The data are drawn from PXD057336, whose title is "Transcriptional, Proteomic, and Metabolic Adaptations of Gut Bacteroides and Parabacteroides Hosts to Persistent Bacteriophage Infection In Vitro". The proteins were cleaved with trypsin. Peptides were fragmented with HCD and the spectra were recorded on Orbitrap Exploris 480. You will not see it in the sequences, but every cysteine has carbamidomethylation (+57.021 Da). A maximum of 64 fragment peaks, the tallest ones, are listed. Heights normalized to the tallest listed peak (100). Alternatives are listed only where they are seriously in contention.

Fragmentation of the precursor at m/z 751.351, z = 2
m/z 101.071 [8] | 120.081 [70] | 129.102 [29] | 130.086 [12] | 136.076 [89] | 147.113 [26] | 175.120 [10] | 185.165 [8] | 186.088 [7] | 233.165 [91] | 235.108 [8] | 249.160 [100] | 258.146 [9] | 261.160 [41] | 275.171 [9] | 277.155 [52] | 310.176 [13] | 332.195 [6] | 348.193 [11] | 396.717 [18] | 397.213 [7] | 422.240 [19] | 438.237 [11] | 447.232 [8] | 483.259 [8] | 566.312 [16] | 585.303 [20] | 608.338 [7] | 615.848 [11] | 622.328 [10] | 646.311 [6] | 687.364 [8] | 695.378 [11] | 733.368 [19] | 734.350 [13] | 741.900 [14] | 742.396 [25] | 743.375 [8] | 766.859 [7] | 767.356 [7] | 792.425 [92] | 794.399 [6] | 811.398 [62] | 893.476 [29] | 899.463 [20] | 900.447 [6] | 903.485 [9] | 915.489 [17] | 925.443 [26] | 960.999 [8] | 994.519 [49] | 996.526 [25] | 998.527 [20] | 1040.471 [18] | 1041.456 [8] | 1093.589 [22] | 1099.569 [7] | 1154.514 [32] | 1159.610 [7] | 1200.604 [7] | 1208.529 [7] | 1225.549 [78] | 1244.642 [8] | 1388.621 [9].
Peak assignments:
y1	147.113
y2	275.171
y3	422.240
y4	585.303
y6	811.398
y7	925.443
y8	1040.471
y9	1154.514
y10	1225.549
y11	1388.621
b2	277.155
b3	348.193
y1-H2O	129.102
y1-NH3	130.086
y2-NH3	258.146
y10-NH3	1208.529
a2	249.160
int AN	186.088
int YA	235.108
imm Q	101.071
imm F	120.081
imm Y	136.076
Call: LYANDNPEYFQK (prob. 99%)
Formula: C69H96N16O22
Theoretical neutral mass: 1500.6885 Da
Bonds covered: 10 of 11
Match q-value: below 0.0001
Precursor neutral mass: 1500.687 Da
Likely co-fragmented peptide: FLADNKGKEGVVTTPSGLQYK, charge 3, m/z 751.40; its peaks: b2 261.160, y2 310.176, b3 332.195, y3 438.237, y5 608.338, y7 792.425, y8 893.476, y9 994.519, y10 1093.589, b11 1159.610